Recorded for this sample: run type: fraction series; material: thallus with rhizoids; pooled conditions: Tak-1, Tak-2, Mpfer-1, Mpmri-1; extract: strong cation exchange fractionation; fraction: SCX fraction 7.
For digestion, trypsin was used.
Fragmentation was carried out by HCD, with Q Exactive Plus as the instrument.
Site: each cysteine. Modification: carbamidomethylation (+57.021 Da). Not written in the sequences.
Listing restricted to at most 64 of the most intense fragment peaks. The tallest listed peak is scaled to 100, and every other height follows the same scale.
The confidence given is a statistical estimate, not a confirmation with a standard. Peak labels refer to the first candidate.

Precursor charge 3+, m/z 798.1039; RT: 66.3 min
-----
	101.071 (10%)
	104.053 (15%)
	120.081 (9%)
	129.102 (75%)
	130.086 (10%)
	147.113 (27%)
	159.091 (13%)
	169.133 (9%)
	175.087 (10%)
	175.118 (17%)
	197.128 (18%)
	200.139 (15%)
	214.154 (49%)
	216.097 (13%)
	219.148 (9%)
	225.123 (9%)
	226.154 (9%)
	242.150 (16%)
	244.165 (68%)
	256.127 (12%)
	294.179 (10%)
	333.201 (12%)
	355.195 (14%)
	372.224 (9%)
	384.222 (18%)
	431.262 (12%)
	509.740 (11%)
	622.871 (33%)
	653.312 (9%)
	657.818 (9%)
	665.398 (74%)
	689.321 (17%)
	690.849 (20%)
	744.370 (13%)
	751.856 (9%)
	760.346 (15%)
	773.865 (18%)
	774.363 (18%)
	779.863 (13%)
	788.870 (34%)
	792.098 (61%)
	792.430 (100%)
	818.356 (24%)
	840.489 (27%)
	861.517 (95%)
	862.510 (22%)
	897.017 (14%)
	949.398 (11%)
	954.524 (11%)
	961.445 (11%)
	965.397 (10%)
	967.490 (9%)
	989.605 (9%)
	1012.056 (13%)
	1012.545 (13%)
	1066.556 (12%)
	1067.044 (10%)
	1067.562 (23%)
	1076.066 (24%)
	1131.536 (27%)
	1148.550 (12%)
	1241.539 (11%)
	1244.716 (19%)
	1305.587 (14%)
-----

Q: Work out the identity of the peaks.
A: a1 101.071, y1-H2O 129.102, y1-NH3 130.086, y1 147.113, internal PV-CO 169.133, internal PV 197.128, internal AK 200.139, a2 214.154, b2-NH3 225.123, y2-H2O 226.154, b2 242.150, y2 244.165, internal PSA 256.127, internal PVP 294.179, y7 2+ 333.201, y4-NH3 355.195, y4 372.224, internal PSAK 384.222, y9 2+ 431.262, b9-NH3 2+ 509.740, y13 2+ 622.871, b12-H2O 2+ 657.818, y7 665.398, precursor-H2O 3+ 792.098, precursor-NH3 3+ 792.430, y17 2+ 840.489, y9 861.517, y18 2+ 897.017, y19 2+ 954.524, b8-NH3 961.445, y10 989.605, y20 2+ 1012.056, b21-NH3 2+ 1066.556, y21-NH3 2+ 1067.562, y21 2+ 1076.066, b10-NH3 1131.536, b10 1148.550, y13 1244.716

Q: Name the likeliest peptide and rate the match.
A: {"QIQDDLHQGLPSAKPVPPVGAPK": "99%"}

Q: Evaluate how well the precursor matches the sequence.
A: m/z calculated: 798.1043. Resulting error: -0.5 ppm.

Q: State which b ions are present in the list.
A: b2 and b10.